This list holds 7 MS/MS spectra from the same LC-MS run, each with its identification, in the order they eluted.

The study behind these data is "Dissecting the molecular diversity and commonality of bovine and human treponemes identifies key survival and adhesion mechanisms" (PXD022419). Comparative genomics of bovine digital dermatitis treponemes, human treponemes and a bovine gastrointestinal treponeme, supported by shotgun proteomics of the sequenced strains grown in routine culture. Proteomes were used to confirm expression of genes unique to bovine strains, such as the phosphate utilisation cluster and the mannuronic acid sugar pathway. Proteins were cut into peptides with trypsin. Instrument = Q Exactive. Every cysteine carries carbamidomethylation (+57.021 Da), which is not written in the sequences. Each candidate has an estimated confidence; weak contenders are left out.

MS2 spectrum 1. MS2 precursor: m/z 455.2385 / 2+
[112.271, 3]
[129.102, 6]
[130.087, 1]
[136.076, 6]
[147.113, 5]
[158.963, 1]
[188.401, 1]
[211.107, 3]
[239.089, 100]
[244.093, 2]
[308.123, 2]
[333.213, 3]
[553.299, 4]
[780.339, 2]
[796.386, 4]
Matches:
* INEGYSVK [high]
Explained intensity: 22%
Cleavages seen: 4 of 7
Ion assignments:
[112.271, 3] = ?
[129.102, 6] = y1-H2O
[130.087, 1] = y1-NH3
[136.076, 6] = Imm-Y
[147.113, 5] = y1
[158.963, 1] = ?
[188.401, 1] = ?
[211.107, 3] = b2-NH3
[239.089, 100] = ?
[244.093, 2] = ?
[308.123, 2] = ?
[333.213, 3] = y3
[553.299, 4] = y5
[780.339, 2] = ?
[796.386, 4] = y7

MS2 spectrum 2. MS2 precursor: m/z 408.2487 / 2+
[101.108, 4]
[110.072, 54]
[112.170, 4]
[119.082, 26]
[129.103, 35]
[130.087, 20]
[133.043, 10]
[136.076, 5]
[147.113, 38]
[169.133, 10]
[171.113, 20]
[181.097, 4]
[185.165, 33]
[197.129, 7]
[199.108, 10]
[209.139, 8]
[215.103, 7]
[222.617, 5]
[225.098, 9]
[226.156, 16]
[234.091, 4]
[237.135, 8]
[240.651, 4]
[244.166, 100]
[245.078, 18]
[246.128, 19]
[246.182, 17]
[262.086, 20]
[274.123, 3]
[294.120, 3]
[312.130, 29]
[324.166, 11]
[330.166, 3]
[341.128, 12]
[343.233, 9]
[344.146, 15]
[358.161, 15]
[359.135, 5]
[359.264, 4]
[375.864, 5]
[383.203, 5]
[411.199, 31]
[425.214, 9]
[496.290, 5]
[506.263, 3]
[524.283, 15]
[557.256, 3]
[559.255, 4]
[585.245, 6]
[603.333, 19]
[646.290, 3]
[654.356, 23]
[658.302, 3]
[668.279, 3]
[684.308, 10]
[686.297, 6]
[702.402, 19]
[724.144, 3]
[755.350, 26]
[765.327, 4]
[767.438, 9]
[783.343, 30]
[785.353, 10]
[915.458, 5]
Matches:
* IVDEIVK [high]
Explained intensity: 21%
Cleavages seen: 5 of 6
Ion assignments:
[101.108, 4] = Imm-K
[110.072, 54] = ?
[112.170, 4] = ?
[119.082, 26] = ?
[129.103, 35] = y1-H2O
[130.087, 20] = y1-NH3
[133.043, 10] = ?
[136.076, 5] = ?
[147.113, 38] = y1
[169.133, 10] = ?
[171.113, 20] = ?
[181.097, 4] = ?
[185.165, 33] = a2
[197.129, 7] = ?
[199.108, 10] = ?
[209.139, 8] = ?
[215.103, 7] = ?
[222.617, 5] = ?
[225.098, 9] = ?
[226.156, 16] = ?
[234.091, 4] = ?
[237.135, 8] = ?
[240.651, 4] = ?
[244.166, 100] = ?
[245.078, 18] = ?
[246.128, 19] = ?
[246.182, 17] = y2
[262.086, 20] = ?
[274.123, 3] = ?
[294.120, 3] = ?
[312.130, 29] = ?
[324.166, 11] = ?
[330.166, 3] = ?
[341.128, 12] = ?
[343.233, 9] = ?
[344.146, 15] = ?
[358.161, 15] = ?
[359.135, 5] = ?
[359.264, 4] = y3
[375.864, 5] = ?
[383.203, 5] = ?
[411.199, 31] = ?
[425.214, 9] = ?
[496.290, 5] = ?
[506.263, 3] = ?
[524.283, 15] = ?
[557.256, 3] = ?
[559.255, 4] = ?
[585.245, 6] = ?
[603.333, 19] = y5
[646.290, 3] = ?
[654.356, 23] = ?
[658.302, 3] = ?
[668.279, 3] = ?
[684.308, 10] = ?
[686.297, 6] = ?
[702.402, 19] = y6
[724.144, 3] = ?
[755.350, 26] = ?
[765.327, 4] = ?
[767.438, 9] = ?
[783.343, 30] = ?
[785.353, 10] = ?
[915.458, 5] = ?

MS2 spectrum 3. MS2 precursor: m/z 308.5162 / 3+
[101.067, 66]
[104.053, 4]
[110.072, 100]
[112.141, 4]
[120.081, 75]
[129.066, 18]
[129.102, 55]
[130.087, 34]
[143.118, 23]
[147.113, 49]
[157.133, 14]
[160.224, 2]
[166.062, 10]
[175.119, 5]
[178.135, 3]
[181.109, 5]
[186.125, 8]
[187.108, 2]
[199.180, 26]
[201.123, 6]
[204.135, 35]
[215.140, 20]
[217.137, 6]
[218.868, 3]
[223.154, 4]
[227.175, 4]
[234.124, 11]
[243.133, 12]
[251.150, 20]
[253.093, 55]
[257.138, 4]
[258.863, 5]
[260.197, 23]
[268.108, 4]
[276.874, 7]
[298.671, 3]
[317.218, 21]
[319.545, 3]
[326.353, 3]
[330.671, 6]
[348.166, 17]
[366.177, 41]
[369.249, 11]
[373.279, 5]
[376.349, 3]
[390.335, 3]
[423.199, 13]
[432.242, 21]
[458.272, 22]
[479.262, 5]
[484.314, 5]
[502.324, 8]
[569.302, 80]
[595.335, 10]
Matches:
* GALLHDIGK [high]
Explained intensity: 48%
Cleavages seen: 6 of 8
Ion assignments:
[101.067, 66] = ?
[104.053, 4] = ?
[110.072, 100] = Imm-H
[112.141, 4] = ?
[120.081, 75] = ?
[129.066, 18] = b2
[129.102, 55] = y1-H2O
[130.087, 34] = y1-NH3
[143.118, 23] = ?
[147.113, 49] = y1
[157.133, 14] = ?
[160.224, 2] = ?
[166.062, 10] = ?
[175.119, 5] = ?
[178.135, 3] = ?
[181.109, 5] = ?
[186.125, 8] = y2-H2O
[187.108, 2] = y2-NH3
[199.180, 26] = ?
[201.123, 6] = ?
[204.135, 35] = y2
[215.140, 20] = ?
[217.137, 6] = ?
[218.868, 3] = ?
[223.154, 4] = ?
[227.175, 4] = ?
[234.124, 11] = ?
[243.133, 12] = ?
[251.150, 20] = ?
[253.093, 55] = ?
[257.138, 4] = ?
[258.863, 5] = ?
[260.197, 23] = ?
[268.108, 4] = ?
[276.874, 7] = ?
[298.671, 3] = ?
[317.218, 21] = y3
[319.545, 3] = ?
[326.353, 3] = ?
[330.671, 6] = ?
[348.166, 17] = ?
[366.177, 41] = int LHD
[369.249, 11] = ?
[373.279, 5] = ?
[376.349, 3] = ?
[390.335, 3] = ?
[423.199, 13] = int HDIG
[432.242, 21] = y4
[458.272, 22] = ?
[479.262, 5] = int LLHD
[484.314, 5] = ?
[502.324, 8] = ?
[569.302, 80] = y5
[595.335, 10] = ?

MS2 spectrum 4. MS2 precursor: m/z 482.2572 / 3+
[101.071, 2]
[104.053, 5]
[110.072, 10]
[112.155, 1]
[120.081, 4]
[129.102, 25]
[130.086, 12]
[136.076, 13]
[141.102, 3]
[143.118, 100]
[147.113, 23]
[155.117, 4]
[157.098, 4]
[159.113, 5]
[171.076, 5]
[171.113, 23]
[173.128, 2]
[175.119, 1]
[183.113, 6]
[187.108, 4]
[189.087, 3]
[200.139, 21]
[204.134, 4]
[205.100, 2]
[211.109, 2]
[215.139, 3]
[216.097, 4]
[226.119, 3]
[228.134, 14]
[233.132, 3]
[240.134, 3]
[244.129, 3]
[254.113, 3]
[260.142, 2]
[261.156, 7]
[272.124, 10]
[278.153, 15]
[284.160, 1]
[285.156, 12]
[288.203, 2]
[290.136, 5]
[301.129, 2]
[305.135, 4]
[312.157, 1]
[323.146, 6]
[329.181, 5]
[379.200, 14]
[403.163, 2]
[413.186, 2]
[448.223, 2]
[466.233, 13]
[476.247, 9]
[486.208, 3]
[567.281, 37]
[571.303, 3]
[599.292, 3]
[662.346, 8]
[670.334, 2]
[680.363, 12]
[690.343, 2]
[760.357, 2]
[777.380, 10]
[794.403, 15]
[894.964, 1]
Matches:
* GQHYIALSVSQNK [high]
Explained intensity: 24%
Cleavages seen: 8 of 12
Ion assignments:
[101.071, 2] = Imm-Q
[104.053, 5] = ?
[110.072, 10] = Imm-H
[112.155, 1] = ?
[120.081, 4] = ?
[129.102, 25] = y1-H2O
[130.086, 12] = y1-NH3
[136.076, 13] = Imm-Y
[141.102, 3] = ?
[143.118, 100] = ?
[147.113, 23] = y1
[155.117, 4] = ?
[157.098, 4] = ?
[159.113, 5] = ?
[171.076, 5] = ?
[171.113, 23] = ?
[173.128, 2] = ?
[175.119, 1] = ?
[183.113, 6] = ?
[187.108, 4] = ?
[189.087, 3] = ?
[200.139, 21] = ?
[204.134, 4] = ?
[205.100, 2] = ?
[211.109, 2] = ?
[215.139, 3] = ?
[216.097, 4] = ?
[226.119, 3] = ?
[228.134, 14] = ?
[233.132, 3] = ?
[240.134, 3] = ?
[244.129, 3] = y2-NH3
[254.113, 3] = ?
[260.142, 2] = ?
[261.156, 7] = y2
[272.124, 10] = ?
[278.153, 15] = ?
[284.160, 1] = ?
[285.156, 12] = ?
[288.203, 2] = ?
[290.136, 5] = ?
[301.129, 2] = ?
[305.135, 4] = b3-H2O
[312.157, 1] = ?
[323.146, 6] = b3
[329.181, 5] = ?
[379.200, 14] = ?
[403.163, 2] = ?
[413.186, 2] = ?
[448.223, 2] = ?
[466.233, 13] = ?
[476.247, 9] = y4
[486.208, 3] = b4
[567.281, 37] = ?
[571.303, 3] = ?
[599.292, 3] = b5
[662.346, 8] = y6
[670.334, 2] = b6
[680.363, 12] = ?
[690.343, 2] = ?
[760.357, 2] = ?
[777.380, 10] = ?
[794.403, 15] = ?
[894.964, 1] = ?
Apparently also in the isolation window: GLNITSTMK [z=2] - b2 171.113, y2 278.153, b3 285.156, y3 379.200, y4 466.233, y5 567.281, y6 680.363, y7 794.403

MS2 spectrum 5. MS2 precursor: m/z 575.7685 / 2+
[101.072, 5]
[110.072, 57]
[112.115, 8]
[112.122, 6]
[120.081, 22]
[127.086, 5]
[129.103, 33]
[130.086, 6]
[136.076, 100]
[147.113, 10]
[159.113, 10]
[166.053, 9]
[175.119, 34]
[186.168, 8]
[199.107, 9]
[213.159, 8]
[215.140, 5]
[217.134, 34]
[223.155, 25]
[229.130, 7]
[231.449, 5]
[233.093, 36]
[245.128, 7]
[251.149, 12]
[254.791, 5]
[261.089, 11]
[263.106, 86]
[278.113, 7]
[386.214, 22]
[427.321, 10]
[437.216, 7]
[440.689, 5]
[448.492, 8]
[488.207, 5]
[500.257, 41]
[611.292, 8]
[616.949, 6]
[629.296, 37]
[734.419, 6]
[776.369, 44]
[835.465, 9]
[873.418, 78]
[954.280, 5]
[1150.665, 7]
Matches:
* YNPFENPNR [high]
Explained intensity: 52%
Cleavages seen: 6 of 8
Ion assignments:
[101.072, 5] = ?
[110.072, 57] = ?
[112.115, 8] = ?
[112.122, 6] = ?
[120.081, 22] = Imm-F
[127.086, 5] = ?
[129.103, 33] = ?
[130.086, 6] = ?
[136.076, 100] = Imm-Y
[147.113, 10] = ?
[159.113, 10] = ?
[166.053, 9] = ?
[175.119, 34] = y1
[186.168, 8] = ?
[199.107, 9] = ?
[213.159, 8] = ?
[215.140, 5] = ?
[217.134, 34] = int PF-CO
[223.155, 25] = ?
[229.130, 7] = ?
[231.449, 5] = ?
[233.093, 36] = ?
[245.128, 7] = int PF
[251.149, 12] = ?
[254.791, 5] = ?
[261.089, 11] = b2-NH3
[263.106, 86] = ?
[278.113, 7] = b2
[386.214, 22] = y3
[427.321, 10] = ?
[437.216, 7] = y7²⁺
[440.689, 5] = ?
[448.492, 8] = ?
[488.207, 5] = ?
[500.257, 41] = y4
[611.292, 8] = y5-H2O
[616.949, 6] = ?
[629.296, 37] = y5
[734.419, 6] = ?
[776.369, 44] = y6
[835.465, 9] = ?
[873.418, 78] = y7
[954.280, 5] = ?
[1150.665, 7] = ?

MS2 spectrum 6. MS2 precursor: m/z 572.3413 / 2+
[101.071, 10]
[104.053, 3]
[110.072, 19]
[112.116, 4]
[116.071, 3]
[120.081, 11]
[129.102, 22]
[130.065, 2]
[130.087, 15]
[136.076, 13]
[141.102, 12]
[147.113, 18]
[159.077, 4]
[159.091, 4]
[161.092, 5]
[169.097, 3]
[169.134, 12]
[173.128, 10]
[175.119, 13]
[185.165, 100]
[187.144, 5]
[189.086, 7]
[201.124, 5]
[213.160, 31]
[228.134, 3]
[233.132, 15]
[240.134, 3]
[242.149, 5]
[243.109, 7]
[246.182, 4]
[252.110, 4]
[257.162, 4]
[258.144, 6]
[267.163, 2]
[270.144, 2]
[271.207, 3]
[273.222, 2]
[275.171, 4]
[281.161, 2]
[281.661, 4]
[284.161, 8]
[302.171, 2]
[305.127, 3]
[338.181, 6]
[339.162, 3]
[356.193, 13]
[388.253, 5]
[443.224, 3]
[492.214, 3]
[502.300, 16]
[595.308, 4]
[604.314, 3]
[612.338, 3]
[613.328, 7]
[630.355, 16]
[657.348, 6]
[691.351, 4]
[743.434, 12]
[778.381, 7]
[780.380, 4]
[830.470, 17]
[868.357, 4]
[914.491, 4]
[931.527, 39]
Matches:
* LVTSLQNLQK [high]
Explained intensity: 67%
Cleavages seen: 8 of 9
Ion assignments:
[101.071, 10] = Imm-Q
[104.053, 3] = ?
[110.072, 19] = ?
[112.116, 4] = ?
[116.071, 3] = ?
[120.081, 11] = ?
[129.102, 22] = y1-H2O
[130.065, 2] = ?
[130.087, 15] = y1-NH3
[136.076, 13] = ?
[141.102, 12] = ?
[147.113, 18] = y1
[159.077, 4] = ?
[159.091, 4] = ?
[161.092, 5] = int TS-CO
[169.097, 3] = ?
[169.134, 12] = ?
[173.128, 10] = int VT-CO
[175.119, 13] = ?
[185.165, 100] = a2
[187.144, 5] = ?
[189.086, 7] = int TS
[201.124, 5] = int VT
[213.160, 31] = b2
[228.134, 3] = int NL
[233.132, 15] = ?
[240.134, 3] = ?
[242.149, 5] = int LQ
[243.109, 7] = int QN
[246.182, 4] = ?
[252.110, 4] = ?
[257.162, 4] = y2-H2O
[258.144, 6] = y2-NH3
[267.163, 2] = ?
[270.144, 2] = ?
[271.207, 3] = ?
[273.222, 2] = ?
[275.171, 4] = y2
[281.161, 2] = ?
[281.661, 4] = ?
[284.161, 8] = int TSL-H2O
[302.171, 2] = int TSL
[305.127, 3] = ?
[338.181, 6] = ?
[339.162, 3] = ?
[356.193, 13] = int LQN
[388.253, 5] = y3
[443.224, 3] = int SLQN
[492.214, 3] = ?
[502.300, 16] = y4
[595.308, 4] = ?
[604.314, 3] = ?
[612.338, 3] = ?
[613.328, 7] = y5-NH3
[630.355, 16] = y5
[657.348, 6] = ?
[691.351, 4] = ?
[743.434, 12] = y6
[778.381, 7] = ?
[780.380, 4] = ?
[830.470, 17] = y7
[868.357, 4] = ?
[914.491, 4] = y8-NH3
[931.527, 39] = y8

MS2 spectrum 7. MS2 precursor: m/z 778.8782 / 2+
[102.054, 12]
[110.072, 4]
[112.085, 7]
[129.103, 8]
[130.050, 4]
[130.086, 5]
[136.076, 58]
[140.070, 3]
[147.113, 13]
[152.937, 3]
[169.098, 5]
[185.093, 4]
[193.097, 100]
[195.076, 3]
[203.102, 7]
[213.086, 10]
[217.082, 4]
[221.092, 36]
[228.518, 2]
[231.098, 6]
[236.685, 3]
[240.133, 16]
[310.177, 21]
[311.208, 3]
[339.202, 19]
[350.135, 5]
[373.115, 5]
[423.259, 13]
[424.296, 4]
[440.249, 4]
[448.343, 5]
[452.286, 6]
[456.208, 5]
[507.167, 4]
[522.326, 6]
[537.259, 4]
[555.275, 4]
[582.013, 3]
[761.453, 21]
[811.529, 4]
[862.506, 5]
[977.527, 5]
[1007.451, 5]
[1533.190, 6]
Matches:
* GYETEDTPAAVIYK [high]
Explained intensity: 81%
Cleavages seen: 9 of 13
Ion assignments:
[102.054, 12] = Imm-E
[110.072, 4] = ?
[112.085, 7] = ?
[129.103, 8] = y1-H2O
[130.050, 4] = ?
[130.086, 5] = y1-NH3
[136.076, 58] = Imm-Y
[140.070, 3] = ?
[147.113, 13] = y1
[152.937, 3] = ?
[169.098, 5] = int PA
[185.093, 4] = ?
[193.097, 100] = a2
[195.076, 3] = ?
[203.102, 7] = int ET-CO
[213.086, 10] = int ET-H2O
[217.082, 4] = int DT
[221.092, 36] = b2
[228.518, 2] = ?
[231.098, 6] = int ET
[236.685, 3] = ?
[240.133, 16] = int PAA
[310.177, 21] = y2
[311.208, 3] = ?
[339.202, 19] = int PAAV
[350.135, 5] = b3
[373.115, 5] = ?
[423.259, 13] = y3
[424.296, 4] = ?
[440.249, 4] = ?
[448.343, 5] = ?
[452.286, 6] = int PAAVI
[456.208, 5] = ?
[507.167, 4] = ?
[522.326, 6] = y4
[537.259, 4] = ?
[555.275, 4] = ?
[582.013, 3] = ?
[761.453, 21] = y7
[811.529, 4] = ?
[862.506, 5] = y8
[977.527, 5] = y9
[1007.451, 5] = ?
[1533.190, 6] = ?